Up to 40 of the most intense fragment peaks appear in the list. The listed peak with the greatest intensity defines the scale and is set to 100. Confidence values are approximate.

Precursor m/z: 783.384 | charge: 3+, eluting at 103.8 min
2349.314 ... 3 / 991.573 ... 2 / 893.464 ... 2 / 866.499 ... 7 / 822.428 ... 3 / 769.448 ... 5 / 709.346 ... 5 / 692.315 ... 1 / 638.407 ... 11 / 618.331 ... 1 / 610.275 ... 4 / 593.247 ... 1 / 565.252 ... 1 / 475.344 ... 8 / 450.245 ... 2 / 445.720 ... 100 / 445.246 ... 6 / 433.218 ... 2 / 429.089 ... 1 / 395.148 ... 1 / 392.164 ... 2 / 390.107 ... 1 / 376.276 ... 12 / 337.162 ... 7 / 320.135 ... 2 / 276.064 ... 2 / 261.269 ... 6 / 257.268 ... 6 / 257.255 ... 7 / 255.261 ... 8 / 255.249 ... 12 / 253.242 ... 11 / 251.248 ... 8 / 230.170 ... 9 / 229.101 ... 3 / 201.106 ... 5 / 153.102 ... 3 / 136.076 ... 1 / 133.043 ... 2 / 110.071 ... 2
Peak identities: imm. H = 110.07, imm. C(cam) = 133.04, imm. Y = 136.08, whole tag = 230.17, b(3)-NH3 = 320.14, b(3) = 337.16, y(1) = 376.28, int. NC[Carbamidomethyl]D = 390.11, int. PMY = 392.16, b(4)-NH3 = 433.22, b(4) = 450.25, y(2) = 475.34, b(5)-NH3 = 593.25, b(5) = 610.28, y(3) = 638.41, b(6)-NH3 = 692.32, b(6) = 709.35, y(4) = 769.45, b(7) = 822.43, y(5) = 866.50, b(8) = 893.46
Assignment: QAHLC[Carbamidomethyl]VLAANC[Carbamidomethyl]DEPMYVK[TMT6plex]
Estimated probability: 99%
Other possibilities: nothing close
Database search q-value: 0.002
Protein match: 40S ribosomal protein S12 (A0A3Q2D9Z4)
Taxon: Cyprinodon variegatus

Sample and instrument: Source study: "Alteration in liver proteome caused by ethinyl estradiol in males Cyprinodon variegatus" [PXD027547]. The origin of the sample is Cyprinodon variegatus. Sample details: run type: fraction series; material: liver; sex: male; TMT mix: 5 ethinyl estradiol 100 ng/L pools and 5 solvent control (DMSO) pools; time: 7 days exposure. Proteins were subjected to digestion with trypsin. The experiment used LTQ Orbitrap Elite as its mass spectrometer.